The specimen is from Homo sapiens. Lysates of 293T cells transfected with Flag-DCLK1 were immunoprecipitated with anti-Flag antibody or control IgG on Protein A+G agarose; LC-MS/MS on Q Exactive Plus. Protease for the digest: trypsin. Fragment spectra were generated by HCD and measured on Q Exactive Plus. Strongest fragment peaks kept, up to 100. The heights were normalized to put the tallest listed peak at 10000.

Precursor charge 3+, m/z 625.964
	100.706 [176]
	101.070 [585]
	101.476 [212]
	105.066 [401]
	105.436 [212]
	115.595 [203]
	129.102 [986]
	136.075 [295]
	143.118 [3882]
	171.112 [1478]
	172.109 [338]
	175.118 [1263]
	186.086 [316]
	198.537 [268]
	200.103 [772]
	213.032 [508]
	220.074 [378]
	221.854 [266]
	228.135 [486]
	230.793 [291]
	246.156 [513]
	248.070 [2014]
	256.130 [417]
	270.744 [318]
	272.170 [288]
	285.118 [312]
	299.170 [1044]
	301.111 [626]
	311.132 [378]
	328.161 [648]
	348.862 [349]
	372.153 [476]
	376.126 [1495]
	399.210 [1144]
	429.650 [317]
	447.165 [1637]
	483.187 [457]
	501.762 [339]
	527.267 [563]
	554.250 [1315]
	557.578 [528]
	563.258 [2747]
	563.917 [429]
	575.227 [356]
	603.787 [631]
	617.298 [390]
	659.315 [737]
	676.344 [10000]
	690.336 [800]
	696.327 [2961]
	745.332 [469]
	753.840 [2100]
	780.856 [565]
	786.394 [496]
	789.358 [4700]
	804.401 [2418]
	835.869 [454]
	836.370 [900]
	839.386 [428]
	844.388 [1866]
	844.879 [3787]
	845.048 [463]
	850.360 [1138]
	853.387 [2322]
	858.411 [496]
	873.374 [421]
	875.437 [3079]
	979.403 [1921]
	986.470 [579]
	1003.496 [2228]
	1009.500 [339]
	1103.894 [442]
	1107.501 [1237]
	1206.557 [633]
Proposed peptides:
* AVQADGQVKEC(+57.02)YQSHR, very high, 99%
Modifications: carbamidomethylation on C11 | Formula: C77H122N26O27S | Calculated monoisotopic mass: 1874.8693 Da | Explained intensity: 49% | Bonds covered: 12 of 15 | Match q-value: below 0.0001 | Protein: Programmed cell death 6-interacting protein (PDCD6IP, Q8WUM4) | Residues: 502-517 | Species: Homo sapiens
Ions assigned:
101.070 immonium Q
136.075 immonium Y
143.118 a2
171.112 b2
172.109 QA-CO internal
175.118 y1
186.086 GQ internal
200.103 QA internal
228.135 VQ internal
299.170 b3
301.111 DGQ internal
372.153 QADG internal
399.210 y3
527.267 y4
554.250 y8++
603.787 y9++
690.336 y5
696.327 y11++
745.332 y12-NH3++
753.840 y12++
789.358 y13++
844.388 y14-H2O++
844.879 y14-NH3++
850.360 y6
853.387 y14++
979.403 y7
1009.500 b10-NH3
1107.501 y8
1206.557 y9